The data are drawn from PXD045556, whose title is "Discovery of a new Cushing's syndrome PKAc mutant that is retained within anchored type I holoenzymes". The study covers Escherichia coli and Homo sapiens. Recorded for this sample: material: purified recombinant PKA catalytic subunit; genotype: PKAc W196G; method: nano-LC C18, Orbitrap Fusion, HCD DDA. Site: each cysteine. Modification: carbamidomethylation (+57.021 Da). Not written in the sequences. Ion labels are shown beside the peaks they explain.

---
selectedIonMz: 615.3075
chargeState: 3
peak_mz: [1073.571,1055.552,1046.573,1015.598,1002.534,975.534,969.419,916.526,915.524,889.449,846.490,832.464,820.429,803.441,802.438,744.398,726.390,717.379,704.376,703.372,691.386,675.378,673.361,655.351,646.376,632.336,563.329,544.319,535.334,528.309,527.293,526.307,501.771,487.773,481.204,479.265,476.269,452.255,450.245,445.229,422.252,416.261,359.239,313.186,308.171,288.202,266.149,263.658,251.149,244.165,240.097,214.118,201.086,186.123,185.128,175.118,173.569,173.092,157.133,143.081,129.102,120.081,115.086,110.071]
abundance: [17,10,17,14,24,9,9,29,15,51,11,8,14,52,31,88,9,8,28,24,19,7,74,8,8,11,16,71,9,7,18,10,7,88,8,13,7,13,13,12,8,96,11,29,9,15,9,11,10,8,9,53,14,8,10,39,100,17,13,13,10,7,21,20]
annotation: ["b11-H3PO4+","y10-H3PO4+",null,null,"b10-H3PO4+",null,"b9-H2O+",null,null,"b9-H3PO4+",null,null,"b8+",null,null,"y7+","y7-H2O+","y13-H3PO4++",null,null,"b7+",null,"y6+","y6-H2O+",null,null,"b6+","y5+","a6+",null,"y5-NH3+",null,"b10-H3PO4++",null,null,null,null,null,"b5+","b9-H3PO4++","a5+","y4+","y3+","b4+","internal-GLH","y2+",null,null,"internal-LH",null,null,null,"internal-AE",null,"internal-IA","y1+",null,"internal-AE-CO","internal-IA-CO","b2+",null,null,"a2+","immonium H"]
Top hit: AAGLHLQES(+79.97)IAEQGALR, 0.99
Modified residues: phosphorylation on S9; Formula: C75H127N24O28P; Monoisotopic mass: 1842.8989 Da; Mass error: +0.9 ppm; Matched intensity: 56%; Bonds covered: 13 of 16; Precursor neutral mass: 1842.901 Da